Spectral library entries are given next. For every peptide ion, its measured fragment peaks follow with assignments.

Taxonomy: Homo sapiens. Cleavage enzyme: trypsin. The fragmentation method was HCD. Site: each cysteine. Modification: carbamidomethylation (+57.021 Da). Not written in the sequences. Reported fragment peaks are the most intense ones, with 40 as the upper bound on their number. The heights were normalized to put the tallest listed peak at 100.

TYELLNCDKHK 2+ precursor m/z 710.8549
110.072|9% (Imm-H)
129.103|11% (y(1)-H2O)
130.087|5% (y(1)-NH3)
136.077|15% (Imm-Y)
137.117|11%
147.114|10% (y(1))
231.126|4%
237.125|100% (a(2))
243.136|4% (int EL)
265.120|49% (b(2))
266.162|11% (y(2)-H2O)
284.173|17% (y(2))
293.115|6% (int YE)
394.163|43% (b(3))
412.271|10% (y(3))
507.247|12% (b(4))
514.274|4% (y(8)++)
569.788|4% (y(9)-H2O++)
570.290|6%
578.797|11% (y(9)++)
579.290|8%
646.806|4%
651.338|5%
651.675|5%
678.351|16%
678.856|21%
687.329|10% (y(5))
701.850|8% (precursor-H2O++)
702.345|12% (precursor-NH3++)
772.938|6%
776.443|5%
801.372|27% (y(6))
897.437|5% (y(7)-NH3)
914.458|22% (y(7))
1027.544|17% (y(8))
1028.546|17% (y(8) iso1)
1138.583|7% (y(9)-H2O)
1139.567|6% (y(9)-NH3)
1140.553|4%
1156.583|19% (y(9))
Est. probability: 0.99